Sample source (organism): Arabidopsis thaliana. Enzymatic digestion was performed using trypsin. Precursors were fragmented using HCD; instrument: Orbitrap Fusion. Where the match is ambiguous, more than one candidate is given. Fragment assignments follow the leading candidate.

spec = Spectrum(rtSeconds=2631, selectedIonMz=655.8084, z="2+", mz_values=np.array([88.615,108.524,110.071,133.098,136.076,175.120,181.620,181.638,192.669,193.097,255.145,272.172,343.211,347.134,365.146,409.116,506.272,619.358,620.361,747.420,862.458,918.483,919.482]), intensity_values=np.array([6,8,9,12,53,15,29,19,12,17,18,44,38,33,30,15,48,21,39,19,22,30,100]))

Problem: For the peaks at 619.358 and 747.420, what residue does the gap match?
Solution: A gap of 128.062 fits glutamine (Q), residue mass 128.059.

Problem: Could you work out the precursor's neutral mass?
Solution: 1309.602 Da, the result of (m/z minus 1.00728) times 2.

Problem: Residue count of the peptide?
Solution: 12 residues.

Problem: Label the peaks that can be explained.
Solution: [(175.12, "y1"), (272.17, "y2"), (343.21, "y3"), (506.27, "y4"), (619.36, "y5"), (747.42, "y6"), (918.48, "y8"), (255.15, "y2-NH3"), (136.08, "immonium Y")]

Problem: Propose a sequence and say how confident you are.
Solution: GDGYGNQIYAPR
Match confidence: confident, 99%

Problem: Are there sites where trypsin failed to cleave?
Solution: It has none.